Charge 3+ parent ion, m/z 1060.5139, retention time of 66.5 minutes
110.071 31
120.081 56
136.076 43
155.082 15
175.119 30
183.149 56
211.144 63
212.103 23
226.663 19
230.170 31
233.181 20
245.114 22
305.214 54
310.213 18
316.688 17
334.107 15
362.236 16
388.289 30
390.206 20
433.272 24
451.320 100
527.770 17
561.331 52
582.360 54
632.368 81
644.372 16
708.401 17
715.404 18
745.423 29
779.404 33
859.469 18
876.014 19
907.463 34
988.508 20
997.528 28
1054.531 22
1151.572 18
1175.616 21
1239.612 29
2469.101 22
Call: [TMTpro]-GAQAM[Oxidation]QFGQPLVFDM[Oxidation]AYENYMK[TMTpro] - 99%
Molecular formula: C130[13C]14H217N29[15N]4O41S3; Explained intensity: 70%; Bonds covered: 14 of 21; Source protein: tRNA methyltransferase 10 homolog C (TRMT10C, Q7L0Y3); Position in protein: 195-216; Observed mass: 3178.520 Da
Peak assignments: imm(F) (120.081); imm(Y) (136.076); internal PL-CO (183.149); internal PL (211.144); whole tag (305.214); internal PLV (310.213); internal DM[Oxidation]A (334.107); b1 (362.236); b2 (433.272); y1 (451.320); b3 (561.331); y2 (582.360); b4 (632.368); b5-CH4SO (715.404); y3 (745.423); b5 (779.404); y4 (859.469); b6 (907.463); y5 (988.508); b7 (1054.531); y6 (1151.572); b9-CH4SO (1175.616); b9 (1239.612)

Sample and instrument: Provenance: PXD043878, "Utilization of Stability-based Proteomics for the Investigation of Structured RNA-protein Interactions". Sample source (organism): Homo sapiens. Sample details: strain: LNCaP; material: nuclear lysate. Cleavage enzyme: trypsin. The fragmentation method was HCD, and the measurements were made on Orbitrap Exploris 480.